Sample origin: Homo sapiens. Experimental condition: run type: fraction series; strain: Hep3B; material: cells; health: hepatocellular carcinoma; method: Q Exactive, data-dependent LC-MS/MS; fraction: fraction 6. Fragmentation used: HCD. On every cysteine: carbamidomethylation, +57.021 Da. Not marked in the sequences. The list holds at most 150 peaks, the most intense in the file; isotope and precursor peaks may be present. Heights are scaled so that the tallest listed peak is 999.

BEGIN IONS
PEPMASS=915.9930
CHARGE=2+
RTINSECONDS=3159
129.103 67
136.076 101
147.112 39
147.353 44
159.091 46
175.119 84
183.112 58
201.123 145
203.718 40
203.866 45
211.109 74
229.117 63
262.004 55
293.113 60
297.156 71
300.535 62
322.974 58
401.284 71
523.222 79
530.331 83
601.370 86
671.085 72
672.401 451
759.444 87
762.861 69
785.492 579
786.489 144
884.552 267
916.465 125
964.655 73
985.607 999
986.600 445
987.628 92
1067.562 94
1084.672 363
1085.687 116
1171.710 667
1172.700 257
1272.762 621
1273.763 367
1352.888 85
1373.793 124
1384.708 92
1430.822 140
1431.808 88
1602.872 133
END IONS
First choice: EVGDGTTSVTVLAAELLR (99%)
Calculated mass: 1829.9735 Da
Matched intensity: 68%
Bonds covered: 14 of 17
Measured neutral mass: 1829.971 Da
Labelled peaks: y1 175.12, a2 201.12, b2-18 211.11, b2 229.12, y3 401.28, y4 530.33, y5 601.37, y6 672.40, y7 785.49, y7 13C 786.49, y8 884.55, y9 985.61, y10 1084.67, y11 1171.71, y12 1272.76, y12 13C 1273.76, y13 1373.79, y14 1430.82, y16 1602.87